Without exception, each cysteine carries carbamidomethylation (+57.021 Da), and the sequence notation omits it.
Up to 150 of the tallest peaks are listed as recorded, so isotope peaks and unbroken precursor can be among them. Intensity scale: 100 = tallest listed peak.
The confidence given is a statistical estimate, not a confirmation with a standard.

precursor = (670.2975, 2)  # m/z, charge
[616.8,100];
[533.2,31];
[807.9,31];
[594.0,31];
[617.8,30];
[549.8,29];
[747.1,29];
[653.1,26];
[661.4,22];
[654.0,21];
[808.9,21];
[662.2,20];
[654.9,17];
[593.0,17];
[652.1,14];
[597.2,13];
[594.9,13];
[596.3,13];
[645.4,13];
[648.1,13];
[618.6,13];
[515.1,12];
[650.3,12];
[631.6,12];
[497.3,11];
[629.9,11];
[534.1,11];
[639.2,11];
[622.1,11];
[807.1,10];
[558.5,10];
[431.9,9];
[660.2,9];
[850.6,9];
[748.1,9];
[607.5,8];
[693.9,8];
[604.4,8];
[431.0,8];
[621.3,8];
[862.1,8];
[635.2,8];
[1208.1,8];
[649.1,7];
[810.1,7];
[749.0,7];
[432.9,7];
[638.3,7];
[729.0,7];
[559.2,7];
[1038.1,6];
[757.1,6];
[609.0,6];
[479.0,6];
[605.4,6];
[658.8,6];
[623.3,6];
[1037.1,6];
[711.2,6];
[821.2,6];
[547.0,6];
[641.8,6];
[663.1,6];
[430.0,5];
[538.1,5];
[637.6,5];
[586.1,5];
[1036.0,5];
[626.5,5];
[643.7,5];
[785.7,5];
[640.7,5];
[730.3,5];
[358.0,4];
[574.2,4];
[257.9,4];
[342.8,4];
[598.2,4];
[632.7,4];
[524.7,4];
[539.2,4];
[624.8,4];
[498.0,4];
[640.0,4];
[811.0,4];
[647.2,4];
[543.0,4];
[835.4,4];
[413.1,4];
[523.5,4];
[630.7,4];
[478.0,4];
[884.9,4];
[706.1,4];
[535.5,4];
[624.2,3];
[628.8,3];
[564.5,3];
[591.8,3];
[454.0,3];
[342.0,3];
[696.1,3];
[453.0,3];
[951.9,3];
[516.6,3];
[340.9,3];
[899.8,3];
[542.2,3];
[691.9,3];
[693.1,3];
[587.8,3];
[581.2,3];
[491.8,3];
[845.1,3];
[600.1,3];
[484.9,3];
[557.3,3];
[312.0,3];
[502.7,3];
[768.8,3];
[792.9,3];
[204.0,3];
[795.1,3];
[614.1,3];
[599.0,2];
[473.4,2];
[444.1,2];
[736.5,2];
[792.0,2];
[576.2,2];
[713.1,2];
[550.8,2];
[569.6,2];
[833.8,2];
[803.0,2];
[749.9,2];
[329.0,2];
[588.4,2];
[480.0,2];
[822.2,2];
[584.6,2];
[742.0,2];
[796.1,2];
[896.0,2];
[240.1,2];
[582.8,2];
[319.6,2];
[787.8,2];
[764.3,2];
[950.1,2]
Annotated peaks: 431.9: b4, 747.1: b7, 730.3: b7-NH3, 661.4: parent-H2O^2+, 748.1: b7 isotope
Proposed peptide: MADNDSLDQFLA
Assignment confidence: about even, 60%
Observed mass: 1338.580 Da

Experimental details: Untargeted LC-MS runs of samples labelled Opuntia (prickly pear cactus), in two groups coded E and EndoR that were acquired on different occasions. The protease used was trypsin. Peptides were fragmented with CID. Fragment tolerance: 0.5 m/z.